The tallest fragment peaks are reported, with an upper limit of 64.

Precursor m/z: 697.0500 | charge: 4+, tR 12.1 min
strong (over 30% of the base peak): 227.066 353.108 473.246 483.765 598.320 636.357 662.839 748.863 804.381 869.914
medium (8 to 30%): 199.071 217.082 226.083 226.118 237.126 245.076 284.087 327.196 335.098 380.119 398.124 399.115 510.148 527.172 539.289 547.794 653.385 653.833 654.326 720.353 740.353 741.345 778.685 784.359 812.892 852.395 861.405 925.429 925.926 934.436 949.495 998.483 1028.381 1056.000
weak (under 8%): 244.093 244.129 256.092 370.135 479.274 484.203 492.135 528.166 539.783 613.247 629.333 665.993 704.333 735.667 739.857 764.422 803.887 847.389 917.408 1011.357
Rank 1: EDGNEEDKENQGDETQGQQPPQRR via the M+1 peak
Match probability: 0.75
Other contenders: EDGN[+0.9840]EEDKENQGDETQGQQPPQRR, probability 0.15
Deamidation and a 13C precursor both add about 1 Da.
Protein's organism: Homo sapiens | Neutral mass: 2784.171 Da (M+1 peak)
Explained peaks (first sequence):
748.863	y13++
662.839	y11++
636.357	y5-NH3
598.320	y10++
869.914	y15++
483.765	y8++
227.066	b2-H2O
804.381	y14-NH3++
720.353	y12++
934.436	y16++
547.794	y9++
653.833	y11-H2O++
812.892	y14++
925.926	y16-NH3++
327.196	y5++
527.172	b5-H2O
654.326	y11-NH3++
653.385	y5
284.087	b3-H2O
949.495	y8-NH3
861.405	y15-NH3++
226.118	int(QP)
245.076	b2
217.082	a2
998.483	y17++
925.429	y16-H2O++
1056.000	y18++
399.115	b4-NH3
226.083	int(NE-H2O)
740.353	y13-NH3++
1028.381	b9-H2O
764.422	y6-NH3
244.129	int(DK)
665.993	y17+++
479.274	int(PPQR)
803.887	y14-H2O++
739.857	y13-H2O++
847.389	y22+++
704.333	y18+++
244.093	int(NE)

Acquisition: In terms of species, the sample is from Homo sapiens. The study builds a deep protein sequence database for metastatic melanoma lymph node metastases in search of biomarkers. This dataset holds four patient metastases analysed with an offline strong cation exchange (SCX) step before LC-MS/MS, with each salt-step fraction injected in technical replicate. A sister dataset analysed ten metastases without fractionation. Recorded for this sample: material: lymph node metastasis tissue; clinical group: metastatic melanoma; extract: tryptic peptides, SCX fractionated; method: nano-LC C18, Q Exactive top10 DDA; fraction: SCX fraction 500 mM KCl. Proteolysis: trypsin. Fragmentation by HCD.